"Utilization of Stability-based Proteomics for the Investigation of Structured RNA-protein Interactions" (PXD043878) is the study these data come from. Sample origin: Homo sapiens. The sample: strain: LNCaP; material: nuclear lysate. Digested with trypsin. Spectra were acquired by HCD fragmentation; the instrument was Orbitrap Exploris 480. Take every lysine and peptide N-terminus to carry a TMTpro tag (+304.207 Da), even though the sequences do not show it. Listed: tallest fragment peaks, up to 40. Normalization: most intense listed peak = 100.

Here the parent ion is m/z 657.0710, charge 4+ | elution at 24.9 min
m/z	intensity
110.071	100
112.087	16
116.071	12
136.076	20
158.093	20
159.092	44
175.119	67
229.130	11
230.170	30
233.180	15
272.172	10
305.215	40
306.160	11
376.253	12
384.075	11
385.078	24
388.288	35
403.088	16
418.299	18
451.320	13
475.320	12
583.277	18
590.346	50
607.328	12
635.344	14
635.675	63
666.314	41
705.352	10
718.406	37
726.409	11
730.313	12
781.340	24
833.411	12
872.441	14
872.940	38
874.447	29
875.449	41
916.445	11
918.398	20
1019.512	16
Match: IGDQWDKQHDM[Oxidation]GHM[Oxidation]MR [85%]; IGDQWDKQHDM[Oxidation]GHMM[Oxidation]R [10%]
The fragments leave the site open.
Molecular formula: C98[13C]14H175N29[15N]4O33S3; Error: +0.2 ppm; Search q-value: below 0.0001; Protein's organism: Homo sapiens; Residues the ladder does not order: W5-D6, Q8-M14
Identified fragments for the leading candidate: 110.071 (Imm-H) | 112.087 (Imm-R-NH3) | 158.093 (y1-NH3) | 159.092 (Imm-W) | 175.119 (y1) | 305.215 (intact tag) | 306.160 (y2) | 418.299 (b1) | 475.320 (b2) | 583.277 (y5-CH4SO) | 590.346 (b3) | 718.406 (b4) | 726.409 (b7++) | 730.313 (y6-CH4SO) | 1019.512 (b6)